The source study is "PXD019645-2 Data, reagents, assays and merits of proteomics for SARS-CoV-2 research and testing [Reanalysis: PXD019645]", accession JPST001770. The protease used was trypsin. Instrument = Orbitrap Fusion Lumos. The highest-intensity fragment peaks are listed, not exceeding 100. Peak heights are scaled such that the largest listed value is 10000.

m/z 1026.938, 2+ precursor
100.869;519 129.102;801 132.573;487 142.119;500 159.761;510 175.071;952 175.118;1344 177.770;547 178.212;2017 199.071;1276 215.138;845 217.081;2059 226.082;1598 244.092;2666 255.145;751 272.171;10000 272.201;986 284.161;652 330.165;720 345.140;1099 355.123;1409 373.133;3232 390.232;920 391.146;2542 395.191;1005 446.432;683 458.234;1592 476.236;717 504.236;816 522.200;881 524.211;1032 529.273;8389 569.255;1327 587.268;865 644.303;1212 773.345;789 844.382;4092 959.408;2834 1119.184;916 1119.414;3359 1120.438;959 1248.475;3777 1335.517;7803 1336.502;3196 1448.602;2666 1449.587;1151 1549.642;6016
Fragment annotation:
y2 272.171
y5 529.273
y12 1335.517
y14 1549.642
y8 844.382
y11 1248.475
b4-H2O 373.133
y9 959.408
b3-H2O 244.092
y13 1448.602
b4 391.146
SE internal 217.081
y4 458.234
y1 175.118
SE-H2O internal 199.071
y6 644.303
b2 175.071
b6-H2O 587.268
IT internal 215.138
b5 504.236
y7 773.345
y2-NH3 255.145
SEI internal 330.165
a5 476.236
What it could be:
* SSSEITLSEC[Carbamidomethyl]DAEDAGEPR: very high
Calculated monoisotopic mass: 2051.8590 Da
Bonds covered: 14 of 18
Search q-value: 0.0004
Observed mass: 2051.861 Da